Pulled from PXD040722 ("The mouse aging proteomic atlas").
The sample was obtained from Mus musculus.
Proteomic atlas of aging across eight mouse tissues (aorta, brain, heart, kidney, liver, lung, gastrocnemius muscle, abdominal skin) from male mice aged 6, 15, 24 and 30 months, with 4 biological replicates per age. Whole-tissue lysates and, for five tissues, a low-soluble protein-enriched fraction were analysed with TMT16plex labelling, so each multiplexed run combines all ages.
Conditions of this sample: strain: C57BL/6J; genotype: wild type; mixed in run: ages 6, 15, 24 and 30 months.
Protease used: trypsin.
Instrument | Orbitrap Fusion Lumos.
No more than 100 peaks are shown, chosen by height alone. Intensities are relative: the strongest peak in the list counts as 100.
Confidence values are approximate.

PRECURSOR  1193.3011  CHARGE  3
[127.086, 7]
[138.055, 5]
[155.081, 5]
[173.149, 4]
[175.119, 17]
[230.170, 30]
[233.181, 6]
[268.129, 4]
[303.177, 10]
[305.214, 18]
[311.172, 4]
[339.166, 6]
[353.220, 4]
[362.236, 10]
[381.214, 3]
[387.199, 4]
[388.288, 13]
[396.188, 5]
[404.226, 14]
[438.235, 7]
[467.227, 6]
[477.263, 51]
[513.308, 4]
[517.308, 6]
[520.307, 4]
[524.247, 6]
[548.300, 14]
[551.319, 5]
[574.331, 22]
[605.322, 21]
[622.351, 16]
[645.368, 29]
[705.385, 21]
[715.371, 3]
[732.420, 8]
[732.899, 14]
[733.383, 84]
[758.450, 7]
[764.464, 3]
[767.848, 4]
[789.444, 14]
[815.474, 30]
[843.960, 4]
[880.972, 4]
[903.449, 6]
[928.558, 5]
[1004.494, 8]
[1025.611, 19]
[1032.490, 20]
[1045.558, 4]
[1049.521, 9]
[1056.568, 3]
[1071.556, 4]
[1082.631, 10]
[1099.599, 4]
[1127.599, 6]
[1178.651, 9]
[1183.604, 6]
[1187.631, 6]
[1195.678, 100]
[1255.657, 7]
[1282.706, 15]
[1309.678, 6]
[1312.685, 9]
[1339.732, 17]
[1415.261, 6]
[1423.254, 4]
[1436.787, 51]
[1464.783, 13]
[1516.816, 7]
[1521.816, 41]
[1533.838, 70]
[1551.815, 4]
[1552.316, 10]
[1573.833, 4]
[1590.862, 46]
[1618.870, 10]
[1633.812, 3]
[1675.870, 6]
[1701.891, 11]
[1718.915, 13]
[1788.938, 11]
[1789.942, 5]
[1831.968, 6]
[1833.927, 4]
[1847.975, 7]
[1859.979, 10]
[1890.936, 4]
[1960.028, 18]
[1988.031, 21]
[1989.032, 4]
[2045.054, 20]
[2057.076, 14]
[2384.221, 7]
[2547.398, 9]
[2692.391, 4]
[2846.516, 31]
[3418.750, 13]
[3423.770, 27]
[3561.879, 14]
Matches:
#1 (tmtpro)-GDAGQP(ox)GEK(tmtpro)GPP(ox)GAQGPPGSP(ox)GPLGIAGLTGAR: 75%
Peak assignments: internal-GP-CO (127.086); internal-GP (155.081); y1 (175.119); internal-GPP(ox) (268.129); y3 (303.177); whole tag (305.214); internal-PP(ox)GA (339.166); b1 (362.236); internal-P(ox)GPL (381.214); y4-NH3 (387.199); y4 (404.226); internal-P(ox)GPLG (438.235); internal-PP(ox)GAQ (467.227); b2 (477.263); y11^2+ (513.308); y5 (517.308); a3 (520.307); internal-PP(ox)GAQG (524.247); b3 (548.300); internal-P(ox)GPLGI (551.319); y6 (574.331); b4 (605.322); y7 (645.368); a5 (705.385); b5-H2O (715.371); internal-P(ox)GEK(tmtpro) (732.420); b9^2+ (732.899); b5 (733.383); y8 (758.450); internal-P(ox)GEK(tmtpro)G (789.444); y9 (815.474); b7 (903.449); y10 (928.558); a8 (1004.494); y11 (1025.611); b8 (1032.490); b17^2+ (1071.556); y12 (1082.631); y13-NH3 (1178.651); b20-NH3^2+ (1183.604); precursor-NH3^3+ (1187.631); y13 (1195.678); y14 (1282.706); y15 (1339.732); y28^2+ (1423.254); y16 (1436.787); b9 (1464.783); y17-NH3 (1516.816); b10 (1521.816); y17 (1533.838); y18-NH3 (1573.833); y18 (1590.862); b11 (1618.870); y19-NH3 (1701.891); y19 (1718.915); b13 (1788.938); b13 isotope (1789.942); a14 (1831.968); b14 (1859.979); y22 (1960.028); b15 (1988.031); b15 isotope (1989.032); b16 (2045.054); y23 (2057.076)